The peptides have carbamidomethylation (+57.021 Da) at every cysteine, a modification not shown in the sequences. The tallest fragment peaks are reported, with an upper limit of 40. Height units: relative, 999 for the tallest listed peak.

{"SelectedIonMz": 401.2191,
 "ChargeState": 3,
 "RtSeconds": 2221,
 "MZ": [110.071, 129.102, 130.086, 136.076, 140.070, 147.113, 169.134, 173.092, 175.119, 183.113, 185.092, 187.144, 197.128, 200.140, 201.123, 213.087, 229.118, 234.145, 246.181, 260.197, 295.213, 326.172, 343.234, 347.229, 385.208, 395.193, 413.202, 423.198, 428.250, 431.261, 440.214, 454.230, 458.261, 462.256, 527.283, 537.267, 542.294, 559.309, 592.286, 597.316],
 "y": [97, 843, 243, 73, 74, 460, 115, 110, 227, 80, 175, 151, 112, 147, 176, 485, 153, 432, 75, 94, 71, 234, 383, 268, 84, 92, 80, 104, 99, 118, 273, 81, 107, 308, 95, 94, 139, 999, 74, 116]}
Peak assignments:
  559.309 y5
  129.102 y1-H2O
  147.113 y1
  234.145 y2
  462.256 y4
  347.229 y3
  130.086 y1-NH3
  326.172 int. PDL
  200.140 b2
  542.294 b5
  428.250 b4
  183.113 b2-NH3
  413.202 int. PDLS
  295.213 b3-H2O
Best candidate: AKLDNTPDLSK (confidence 0.99)
Molecular formula: C51H88N14O19
Mass error: +0.4 ppm
Cleavages seen: 8 of 10
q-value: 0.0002
Source protein: Isopropylmalate dehydrogenase-like domain-containing protein (g.42095, A0A1B6FDF4)
Location: 63-73
Neutral mass: 1200.635 Da
Residues whose order the peaks leave open: A1-K2, L3-D4

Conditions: Experimental condition: organism: Cuerna striata; material: spermatostyles (pooled from several males); extract: SDS-PAGE gel slice, in-gel tryptic digest; fraction: gel slice 3. Digestion was done with trypsin. What were the spectra measured on? Orbitrap Fusion Lumos.